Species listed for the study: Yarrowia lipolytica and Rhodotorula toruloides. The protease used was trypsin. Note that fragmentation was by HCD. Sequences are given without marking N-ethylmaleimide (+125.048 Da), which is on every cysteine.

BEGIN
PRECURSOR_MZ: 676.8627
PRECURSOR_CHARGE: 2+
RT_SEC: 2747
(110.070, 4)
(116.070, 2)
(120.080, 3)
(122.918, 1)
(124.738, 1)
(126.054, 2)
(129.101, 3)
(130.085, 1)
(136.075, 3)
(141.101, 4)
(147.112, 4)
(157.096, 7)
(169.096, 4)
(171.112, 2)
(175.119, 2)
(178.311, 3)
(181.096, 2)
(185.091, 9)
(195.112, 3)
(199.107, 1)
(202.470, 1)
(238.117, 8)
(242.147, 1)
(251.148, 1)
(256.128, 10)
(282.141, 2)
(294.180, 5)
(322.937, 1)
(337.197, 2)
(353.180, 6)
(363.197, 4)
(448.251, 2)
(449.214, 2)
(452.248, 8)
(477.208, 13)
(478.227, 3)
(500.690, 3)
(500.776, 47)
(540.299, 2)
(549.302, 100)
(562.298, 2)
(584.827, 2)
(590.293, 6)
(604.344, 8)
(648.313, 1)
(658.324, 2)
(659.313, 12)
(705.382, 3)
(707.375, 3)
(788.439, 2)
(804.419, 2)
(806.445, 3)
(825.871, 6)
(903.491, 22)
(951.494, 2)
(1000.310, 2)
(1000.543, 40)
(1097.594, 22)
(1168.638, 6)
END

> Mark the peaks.
y1 +K (147.112) | y2 +F (294.180) | y6 (604.344) | y7 +T (705.382) | y8 +T (806.445) | y9 +P (903.491) | y9²⁺ (452.248) | y10 +P (1000.543) | y10²⁺ (500.776) | y11 +P (1097.594) | y11²⁺ (549.302) | y12 +A (1168.638) | y12²⁺ (584.827) | b2 +SP (185.091) | b3 +A (256.128) | b4 +P (353.180) | y1-H2O (129.101) | y1-NH3 (130.085) | y11-H2O²⁺ (540.299) | b3-H2O (238.117) | a2 (157.096) | internal PA-CO (141.101) | internal PA (169.096) | internal PT-CO (171.112) | internal PT-H2O (181.096) | internal PP (195.112) | internal PT (199.107) | immonium F (120.080)

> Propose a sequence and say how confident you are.
1. SPAPPPTTPGGVFK (near certain, 99%)